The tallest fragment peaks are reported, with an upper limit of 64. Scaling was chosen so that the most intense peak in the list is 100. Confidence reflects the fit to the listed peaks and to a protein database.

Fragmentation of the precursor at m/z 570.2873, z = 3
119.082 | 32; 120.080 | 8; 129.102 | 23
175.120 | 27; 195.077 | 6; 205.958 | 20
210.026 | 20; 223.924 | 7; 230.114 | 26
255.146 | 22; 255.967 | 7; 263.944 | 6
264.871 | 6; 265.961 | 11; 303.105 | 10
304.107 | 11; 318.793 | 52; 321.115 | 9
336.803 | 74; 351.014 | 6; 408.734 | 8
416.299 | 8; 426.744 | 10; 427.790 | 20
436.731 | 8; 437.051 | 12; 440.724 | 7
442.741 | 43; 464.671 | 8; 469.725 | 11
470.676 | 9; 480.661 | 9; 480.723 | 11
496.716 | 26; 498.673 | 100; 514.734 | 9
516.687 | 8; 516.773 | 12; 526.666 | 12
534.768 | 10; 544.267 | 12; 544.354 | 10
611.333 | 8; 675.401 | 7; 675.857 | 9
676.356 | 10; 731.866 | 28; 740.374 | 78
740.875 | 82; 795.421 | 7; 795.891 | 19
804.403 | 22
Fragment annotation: Imm-F 120.080, y1 175.120, b2 230.114, y3 416.299, y4 544.354, y9^2+ 611.333, y5 675.401, y10^2+ 675.857, y10^2+ 13C 676.356, y11-NH3^2+ 731.866, y11^2+ 740.374, y11^2+ 13C 740.875, y12-NH3^2+ 795.891, y12^2+ 804.403
Sequence: TQEEREFNMQLKR
Certainty: almost certain, 99%
Close rivals: nothing close
Modified residues: none
Molecular formula: C71H117N23O24S
Calculated mass: 1707.8363 Da
Error: +2.2 ppm
Bonds covered: 8 of 12

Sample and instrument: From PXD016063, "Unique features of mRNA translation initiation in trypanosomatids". Species listed for the study: Leishmania tarentolae and Trypanosoma cruzi strain CL Brener. Protease for the digest: trypsin. The instrument used was Q Exactive.